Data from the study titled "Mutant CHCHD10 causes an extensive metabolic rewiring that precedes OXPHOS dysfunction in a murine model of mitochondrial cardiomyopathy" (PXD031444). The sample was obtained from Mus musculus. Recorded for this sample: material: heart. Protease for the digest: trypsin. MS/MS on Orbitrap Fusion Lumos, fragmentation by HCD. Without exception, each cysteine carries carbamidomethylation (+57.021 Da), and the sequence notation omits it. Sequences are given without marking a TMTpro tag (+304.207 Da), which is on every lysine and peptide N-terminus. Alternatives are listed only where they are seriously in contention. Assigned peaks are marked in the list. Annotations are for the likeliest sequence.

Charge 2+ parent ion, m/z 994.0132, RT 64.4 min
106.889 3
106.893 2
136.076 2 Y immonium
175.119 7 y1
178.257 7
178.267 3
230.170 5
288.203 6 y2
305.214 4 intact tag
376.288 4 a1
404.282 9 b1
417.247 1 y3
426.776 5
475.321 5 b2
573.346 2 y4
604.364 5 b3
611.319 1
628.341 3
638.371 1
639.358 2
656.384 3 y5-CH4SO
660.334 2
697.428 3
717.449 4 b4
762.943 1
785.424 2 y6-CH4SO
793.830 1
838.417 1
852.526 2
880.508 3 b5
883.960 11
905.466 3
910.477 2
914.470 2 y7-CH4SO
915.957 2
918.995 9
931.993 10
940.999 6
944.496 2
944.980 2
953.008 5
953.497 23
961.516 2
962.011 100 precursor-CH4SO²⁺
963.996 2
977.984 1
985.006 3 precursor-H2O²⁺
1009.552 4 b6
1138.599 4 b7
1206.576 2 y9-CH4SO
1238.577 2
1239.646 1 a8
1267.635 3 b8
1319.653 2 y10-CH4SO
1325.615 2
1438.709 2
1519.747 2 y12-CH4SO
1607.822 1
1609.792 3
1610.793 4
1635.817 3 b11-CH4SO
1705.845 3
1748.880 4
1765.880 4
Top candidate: VAELYEEEM(+15.99)RELR - 99%
PTMs: oxidation on M9
Elemental formula: C79[13C]7H140N20[15N]2O29S
Theoretical neutral mass: 1986.0053 Da
Mass error: +3.3 ppm
Bond coverage: 12 of 12
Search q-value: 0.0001
Protein match: Desmin (Des, P31001)
Protein's organism: Mus musculus
Neutral mass: 1986.012 Da
Order not shown by the fragments: none